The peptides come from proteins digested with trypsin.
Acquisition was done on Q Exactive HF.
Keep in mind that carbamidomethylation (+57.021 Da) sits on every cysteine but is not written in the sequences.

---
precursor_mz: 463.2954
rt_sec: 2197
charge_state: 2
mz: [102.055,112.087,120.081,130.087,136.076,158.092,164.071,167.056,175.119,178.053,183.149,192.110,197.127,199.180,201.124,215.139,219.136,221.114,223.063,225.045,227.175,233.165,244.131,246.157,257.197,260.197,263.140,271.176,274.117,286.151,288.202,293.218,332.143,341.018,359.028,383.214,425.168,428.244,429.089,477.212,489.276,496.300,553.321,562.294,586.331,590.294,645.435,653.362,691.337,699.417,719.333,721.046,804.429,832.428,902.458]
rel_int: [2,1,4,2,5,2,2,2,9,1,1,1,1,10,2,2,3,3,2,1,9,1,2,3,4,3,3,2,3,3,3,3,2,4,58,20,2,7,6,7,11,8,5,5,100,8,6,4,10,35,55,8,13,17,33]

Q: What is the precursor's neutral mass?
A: 924.576 Da = 2 × (m/z − 1.00728).

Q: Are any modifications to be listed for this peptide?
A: No, nothing to report.

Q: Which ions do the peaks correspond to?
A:
- y1, 175.119
- y2, 288.202
- y5, 489.276
- y6, 586.331
- y7, 699.417
- b2, 227.175
- y1-NH3, 158.092
- y2-NH3, 271.176
- a2, 199.180
- imm R-NH3, 112.087

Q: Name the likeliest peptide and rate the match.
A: LLLPGSGLR - secure